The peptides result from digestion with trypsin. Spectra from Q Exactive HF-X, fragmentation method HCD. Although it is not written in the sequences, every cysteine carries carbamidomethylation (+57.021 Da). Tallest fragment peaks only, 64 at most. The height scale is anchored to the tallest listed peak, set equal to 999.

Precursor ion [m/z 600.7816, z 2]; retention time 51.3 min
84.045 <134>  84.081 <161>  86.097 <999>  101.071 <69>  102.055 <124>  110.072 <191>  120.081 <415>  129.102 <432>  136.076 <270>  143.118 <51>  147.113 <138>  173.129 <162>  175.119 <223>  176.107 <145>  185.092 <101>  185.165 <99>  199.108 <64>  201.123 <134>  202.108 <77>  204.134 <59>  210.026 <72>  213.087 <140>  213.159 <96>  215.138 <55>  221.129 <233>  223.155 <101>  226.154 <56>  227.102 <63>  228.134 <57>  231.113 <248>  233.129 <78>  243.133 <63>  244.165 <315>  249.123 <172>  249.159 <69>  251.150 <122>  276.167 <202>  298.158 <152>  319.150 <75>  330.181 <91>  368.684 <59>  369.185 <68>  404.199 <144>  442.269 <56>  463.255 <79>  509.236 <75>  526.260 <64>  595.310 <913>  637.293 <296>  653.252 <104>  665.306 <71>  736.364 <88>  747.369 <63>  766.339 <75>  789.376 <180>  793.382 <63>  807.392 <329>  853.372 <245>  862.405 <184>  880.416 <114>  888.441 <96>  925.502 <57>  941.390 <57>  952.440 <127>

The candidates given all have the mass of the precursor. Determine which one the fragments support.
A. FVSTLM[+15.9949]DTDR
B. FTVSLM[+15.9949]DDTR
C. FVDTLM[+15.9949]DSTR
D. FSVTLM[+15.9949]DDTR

B, that is, FTVSLM[+15.9949]DDTR. Series b and y, matched ions: 3 for A, 7 for B, 2 for C and 4 for D.

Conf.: secure, 99%
What each peak is:
  86.097 immonium L/I
  120.081 immonium F
  231.113 b2-18
  853.372 y7
  221.129 a2
  175.119 y1
  276.167 y2
  789.376 y7-64
  249.123 b2
  952.440 y8
  653.252 y5
  888.441 y8-64
  330.181 b3-18
  766.339 y6